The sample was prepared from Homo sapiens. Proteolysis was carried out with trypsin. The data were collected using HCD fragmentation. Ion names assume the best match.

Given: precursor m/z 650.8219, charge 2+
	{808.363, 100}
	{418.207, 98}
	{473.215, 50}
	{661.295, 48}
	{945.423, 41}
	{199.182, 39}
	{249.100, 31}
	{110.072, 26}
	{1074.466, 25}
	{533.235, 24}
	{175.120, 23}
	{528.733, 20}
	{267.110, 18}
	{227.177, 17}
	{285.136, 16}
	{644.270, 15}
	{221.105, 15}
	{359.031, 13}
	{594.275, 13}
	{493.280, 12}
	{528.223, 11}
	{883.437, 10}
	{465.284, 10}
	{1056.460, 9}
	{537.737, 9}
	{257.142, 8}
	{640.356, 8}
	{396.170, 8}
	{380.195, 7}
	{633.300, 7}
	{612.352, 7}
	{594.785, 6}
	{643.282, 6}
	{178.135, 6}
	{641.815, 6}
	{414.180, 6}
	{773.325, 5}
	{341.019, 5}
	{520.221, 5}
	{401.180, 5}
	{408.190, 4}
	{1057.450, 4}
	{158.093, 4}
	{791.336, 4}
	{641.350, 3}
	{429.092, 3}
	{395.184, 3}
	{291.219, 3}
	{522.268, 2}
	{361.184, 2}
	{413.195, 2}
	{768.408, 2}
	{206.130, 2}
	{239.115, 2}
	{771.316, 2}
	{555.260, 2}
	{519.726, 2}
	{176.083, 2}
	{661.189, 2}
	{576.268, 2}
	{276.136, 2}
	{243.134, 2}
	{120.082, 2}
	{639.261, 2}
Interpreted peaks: 175.12 y1 | 361.18 y3 | 418.21 y4 | 533.24 y5 | 661.30 y6 | 808.36 y7 | 945.42 y8 | 473.22 y8 2+ | 1074.47 y9 | 537.74 y9 2+ | 594.28 y10 2+ | 227.18 b2 | 493.28 b4 | 640.36 b5 | 768.41 b6 | 883.44 b7 | 158.09 y1-NH3 | 401.18 y4-NH3 | 643.28 y6-H2O | 644.27 y6-NH3 | 791.34 y7-NH3 | 396.17 y7-NH3 2+ | 1056.46 y9-H2O | 528.73 y9-H2O 2+ | 199.18 a2 | 465.28 a4 | 612.35 a5 | 641.82 precursor-H2O 2+ | 239.12 int(Q[Deamidated]H-CO) | 243.13 int(LQ[Deamidated]) | 257.14 int(HF-CO) | 267.11 int(Q[Deamidated]H) | 276.14 int(FQ) | 285.14 int(HF) | 380.20 int(LQ[Deamidated]H) | 413.20 int(HFQ) | 414.18 int(Q[Deamidated]HF) | 528.22 int(HFQD) | 110.07 immonium H | 120.08 immonium F
Suggested sequence: LLQ[Deamidated]HFQDGGER
Conf.: almost certain
Mods: deamidation on Q3 | Formula: C56H85N17O19 | Precursor error: +6.5 ppm | Intensity explained: 84% | Taxon: Homo sapiens | Precursor neutral mass: 1299.629 Da | Order not fixed by the main ion series: G9-E10